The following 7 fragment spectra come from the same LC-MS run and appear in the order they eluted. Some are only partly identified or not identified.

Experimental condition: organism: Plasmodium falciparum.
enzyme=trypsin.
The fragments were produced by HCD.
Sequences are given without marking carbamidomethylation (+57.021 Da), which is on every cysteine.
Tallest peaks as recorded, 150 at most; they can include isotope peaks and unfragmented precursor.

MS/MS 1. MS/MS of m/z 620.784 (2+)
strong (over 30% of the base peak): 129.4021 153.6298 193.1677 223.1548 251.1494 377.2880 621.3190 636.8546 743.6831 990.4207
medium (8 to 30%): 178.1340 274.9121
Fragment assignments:
990.42	y8
251.15	b2 +HL
223.15	a2
Suggested sequence: HLPNEEENMK [60%]

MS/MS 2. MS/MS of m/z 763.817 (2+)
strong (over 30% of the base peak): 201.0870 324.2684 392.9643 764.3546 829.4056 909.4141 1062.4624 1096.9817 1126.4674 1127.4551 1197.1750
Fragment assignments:
909.41	y8
1126.47	y10 +GC
201.09	b2 +EA
Suggested sequence: EAAEGCSTGM(ox)CPLK [60%]

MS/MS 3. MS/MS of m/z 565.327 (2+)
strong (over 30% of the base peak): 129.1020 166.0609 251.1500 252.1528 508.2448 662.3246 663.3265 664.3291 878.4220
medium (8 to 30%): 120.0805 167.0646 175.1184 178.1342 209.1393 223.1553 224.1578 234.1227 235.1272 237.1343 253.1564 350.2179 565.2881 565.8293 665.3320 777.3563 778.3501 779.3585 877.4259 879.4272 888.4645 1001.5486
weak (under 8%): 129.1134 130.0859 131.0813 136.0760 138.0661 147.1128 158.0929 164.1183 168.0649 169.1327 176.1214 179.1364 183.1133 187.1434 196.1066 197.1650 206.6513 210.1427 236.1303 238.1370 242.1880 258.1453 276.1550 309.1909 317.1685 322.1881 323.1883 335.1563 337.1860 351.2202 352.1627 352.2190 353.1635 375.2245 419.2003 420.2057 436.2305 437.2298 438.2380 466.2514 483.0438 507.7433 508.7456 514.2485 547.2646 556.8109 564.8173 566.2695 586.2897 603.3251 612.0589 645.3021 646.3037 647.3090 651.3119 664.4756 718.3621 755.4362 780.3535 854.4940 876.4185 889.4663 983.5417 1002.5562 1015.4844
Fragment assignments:
147.11	y1 +K
276.16	y2 +E
375.22	y3 +V
603.33	y5 +VE
718.36	y6 +D
888.46	y8 +GI
1001.55	y9 +L
242.19	b2 +KL
755.44	b7
854.49	b8 +V
983.54	b9 +E
129.10	y1-H2O
130.09	y1-NH3
258.15	y2-H2O
436.23	y8-NH3(2+)
556.81	prec-NH3(2+)
889.47	y8 M+1
1002.56	y9 M+1
Suggested sequence: KLGIDVEVEK [90%]

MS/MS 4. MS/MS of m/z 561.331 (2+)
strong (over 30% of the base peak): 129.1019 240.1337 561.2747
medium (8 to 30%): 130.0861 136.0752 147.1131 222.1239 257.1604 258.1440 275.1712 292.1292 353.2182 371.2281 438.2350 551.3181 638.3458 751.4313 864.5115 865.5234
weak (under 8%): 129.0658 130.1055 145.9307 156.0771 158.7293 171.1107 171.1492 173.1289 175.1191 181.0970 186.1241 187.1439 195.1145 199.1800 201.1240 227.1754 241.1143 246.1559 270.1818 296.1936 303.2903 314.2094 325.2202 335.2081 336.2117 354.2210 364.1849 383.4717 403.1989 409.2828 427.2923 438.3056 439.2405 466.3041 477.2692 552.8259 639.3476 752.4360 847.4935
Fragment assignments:
147.11	y1 +K
275.17	y2 +Q
438.24	y3 +Y
551.32	y4 +L
638.35	y5 +S
751.43	y6 +L
864.51	y7 +L
258.14	b2 +EK
371.23	b3 +L
847.49	b7
129.10	y1-H2O
130.09	y1-NH3
257.16	y2-H2O
240.13	b2-H2O
241.11	b2-NH3
353.22	b3-H2O
466.30	b4-H2O
552.83	prec-NH3(2+)
173.13	internal LS-CO
199.18	internal LL-CO
201.12	internal LS
227.18	internal LL
292.13	internal YQ
296.19	internal LLS-H2O
314.21	internal LLS
364.18	internal SLY
427.29	internal LLSL
477.27	internal LSLY
136.08	Y immonium
130.11	y1-H2O M+1
354.22	b3-H2O M+1
439.24	y3 M+1
639.35	y5 M+1
752.44	y6 M+1
Suggested sequence: EKLLSLYQK [99%]

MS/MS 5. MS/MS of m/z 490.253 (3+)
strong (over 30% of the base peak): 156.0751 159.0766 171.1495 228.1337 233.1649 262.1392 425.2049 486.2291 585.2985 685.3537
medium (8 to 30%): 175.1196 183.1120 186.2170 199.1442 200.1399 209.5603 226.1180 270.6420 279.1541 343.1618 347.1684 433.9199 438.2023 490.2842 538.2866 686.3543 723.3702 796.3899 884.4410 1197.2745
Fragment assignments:
262.14	y2 +DK
425.20	y3 +Y
538.29	y4 +I
685.35	y5 +F
884.44	y7 +AQ
486.23	b4
585.30	b5 +V
796.39	y6-NH3
226.12	b2-NH3
200.14	internal QV-CO
228.13	internal QV
343.16	internal DQV
347.17	internal AQF
686.35	y5 M+1
Suggested sequence: NKDQVAQFIYDK [99%]

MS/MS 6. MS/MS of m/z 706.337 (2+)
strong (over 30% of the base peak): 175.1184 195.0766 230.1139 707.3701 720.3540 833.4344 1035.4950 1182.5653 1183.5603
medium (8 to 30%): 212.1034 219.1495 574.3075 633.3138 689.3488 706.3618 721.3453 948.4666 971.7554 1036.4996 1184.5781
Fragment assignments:
175.12	y1 +R
633.31	y5
720.35	y6 +S
833.43	y7 +L
948.47	y8 +D
1035.50	y9 +S
1182.57	y10 +F
230.11	b2 +TQ
212.10	b2-H2O
1036.50	y9 M+1
1183.56	y10 M+1
Suggested sequence: TQFSDLSEITDR [99%]

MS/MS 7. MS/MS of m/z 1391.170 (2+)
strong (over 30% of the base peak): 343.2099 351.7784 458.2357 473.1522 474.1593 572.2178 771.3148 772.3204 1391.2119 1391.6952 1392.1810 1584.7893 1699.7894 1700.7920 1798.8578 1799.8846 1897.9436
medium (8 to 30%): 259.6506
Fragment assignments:
343.21	y3 +APR
458.24	y4 +D
1584.79	y17
1699.79	y18 +D
1798.86	y19 +V
1897.94	y20 +V
473.15	b4
572.22	b5 +V
771.31	b7 +QA
474.16	b4 M+1
772.32	b7 M+1
1700.79	y18 M+1
Suggested sequence: (ac)-GEEDVQALVVDNGSGNVKAGVAGDDAPR [90%]